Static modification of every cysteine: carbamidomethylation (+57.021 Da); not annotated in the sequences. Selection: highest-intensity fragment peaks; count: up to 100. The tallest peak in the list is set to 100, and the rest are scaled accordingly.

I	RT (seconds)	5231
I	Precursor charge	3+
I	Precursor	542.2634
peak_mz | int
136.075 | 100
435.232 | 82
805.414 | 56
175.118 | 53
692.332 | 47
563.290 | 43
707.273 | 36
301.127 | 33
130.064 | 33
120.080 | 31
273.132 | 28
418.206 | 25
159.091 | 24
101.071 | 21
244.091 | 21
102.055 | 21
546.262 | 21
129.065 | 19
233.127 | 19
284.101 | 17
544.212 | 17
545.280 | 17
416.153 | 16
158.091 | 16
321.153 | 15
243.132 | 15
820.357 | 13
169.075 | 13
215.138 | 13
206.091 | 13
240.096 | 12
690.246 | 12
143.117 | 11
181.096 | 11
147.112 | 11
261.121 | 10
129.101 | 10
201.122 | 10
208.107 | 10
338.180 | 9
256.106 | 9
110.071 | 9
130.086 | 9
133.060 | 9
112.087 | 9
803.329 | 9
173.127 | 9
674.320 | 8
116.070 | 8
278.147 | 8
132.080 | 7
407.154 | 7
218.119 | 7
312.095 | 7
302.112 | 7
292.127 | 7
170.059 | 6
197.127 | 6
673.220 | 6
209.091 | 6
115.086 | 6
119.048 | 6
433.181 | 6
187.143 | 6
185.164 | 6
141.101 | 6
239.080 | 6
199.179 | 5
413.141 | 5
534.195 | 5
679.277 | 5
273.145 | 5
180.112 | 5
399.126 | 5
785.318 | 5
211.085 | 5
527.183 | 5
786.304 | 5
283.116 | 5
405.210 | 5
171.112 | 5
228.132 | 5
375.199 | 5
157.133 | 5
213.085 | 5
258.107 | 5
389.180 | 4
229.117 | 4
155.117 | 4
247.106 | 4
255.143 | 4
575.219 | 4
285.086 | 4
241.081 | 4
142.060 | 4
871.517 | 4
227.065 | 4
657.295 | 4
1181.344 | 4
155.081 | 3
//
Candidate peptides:
  NWDQYILEQPYR (99%)
Modifications: none
Molecular formula: C75H105N19O22
Precursor error: +0.1 ppm
Explained intensity: 68%
Cleavages seen: 10 of 11
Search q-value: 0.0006
Precursor neutral mass: 1623.768 Da
Residues whose order the peaks leave open: N1-W2
Ions assigned:
y1+: 175.118
y2+: 338.180
y3+: 435.232
y3++: 218.119
y4+: 563.290
y5+: 692.332
y6+: 805.414
b2+: 301.127
b3+: 416.153
b4+: 544.212
b5+: 707.273
b6+: 820.357
y1-NH3+: 158.091
y2-NH3+: 321.153
y3-NH3+: 418.206
y4-H2O+: 545.280
y4-NH3+: 546.262
y5-H2O+: 674.320
b2-H2O+: 283.116
b2-NH3+: 284.101
b3-NH3+: 399.126
b4-NH3+: 527.183
b5-NH3+: 690.246
b6-NH3+: 803.329
a2+: 273.132
a5+: 679.277
int LE-CO: 215.138
int PY-CO: 233.127
int EQ-H2O: 240.096
int LE: 243.132
int DQ: 244.091
int EQ: 258.107
int PY: 261.121
int QY: 292.127
int WD: 302.112
int QPY: 389.180
int QYI: 405.210
int DQY: 407.154
immonium Q: 101.071
immonium E: 102.055
immonium R-NH3: 112.087
immonium Y: 136.075
immonium W: 159.091

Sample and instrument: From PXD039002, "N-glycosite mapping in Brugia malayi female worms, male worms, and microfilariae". The material is from Brugia malayi. The sample: material: microfilariae; time: microfilariae; treatment: PNGase F deglycosylation in 18O water; extract: total tryptic peptides (no enrichment). Protease used: trypsin. Mass spectrometer Q Exactive, fragmentation HCD.